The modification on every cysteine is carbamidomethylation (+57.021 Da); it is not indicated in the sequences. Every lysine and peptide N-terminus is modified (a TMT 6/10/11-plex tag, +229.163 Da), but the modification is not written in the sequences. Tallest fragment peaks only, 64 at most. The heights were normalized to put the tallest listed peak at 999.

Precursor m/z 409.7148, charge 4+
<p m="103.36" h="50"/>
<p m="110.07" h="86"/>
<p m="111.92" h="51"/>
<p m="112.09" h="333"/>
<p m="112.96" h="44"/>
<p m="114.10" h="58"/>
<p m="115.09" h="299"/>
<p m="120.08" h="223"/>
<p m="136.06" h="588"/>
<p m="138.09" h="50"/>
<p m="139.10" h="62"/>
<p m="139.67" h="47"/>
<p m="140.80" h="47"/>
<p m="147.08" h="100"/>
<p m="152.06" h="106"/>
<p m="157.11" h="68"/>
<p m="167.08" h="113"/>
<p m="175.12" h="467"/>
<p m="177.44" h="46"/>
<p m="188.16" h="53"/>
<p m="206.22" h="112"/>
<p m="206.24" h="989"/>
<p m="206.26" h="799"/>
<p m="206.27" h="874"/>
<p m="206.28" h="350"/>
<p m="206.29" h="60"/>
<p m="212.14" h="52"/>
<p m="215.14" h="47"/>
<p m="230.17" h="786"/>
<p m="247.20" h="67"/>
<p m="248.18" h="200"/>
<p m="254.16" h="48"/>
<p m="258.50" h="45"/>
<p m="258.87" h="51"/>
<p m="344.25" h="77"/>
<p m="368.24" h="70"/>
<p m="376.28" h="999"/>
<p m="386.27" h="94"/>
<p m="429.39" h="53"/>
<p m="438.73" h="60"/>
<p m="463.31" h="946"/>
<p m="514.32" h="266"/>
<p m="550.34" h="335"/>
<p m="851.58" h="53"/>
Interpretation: T(ph)T(ph)KHSSK
Probability correct: 0.85
Chemical formula: C56[13C]12H119N14[15N]3O24P2
Calculated monoisotopic mass: 1634.8403 Da
Precursor error: -6.2 ppm
Explained intensity: 33%
Bond coverage: 3 of 6
Precursor neutral mass: 1634.830 Da
Peak assignments:
110.07  Imm-H
230.17  cleaved tag
376.28  y1
463.31  y2
514.32  y5-NH3^2
550.34  y3

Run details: Derived from Homo sapiens. Sample conditions: strain: MCF-7; material: cells; mixed conditions: estrogen; estrogen plus rapamycin. The spectra were recorded on Q Exactive.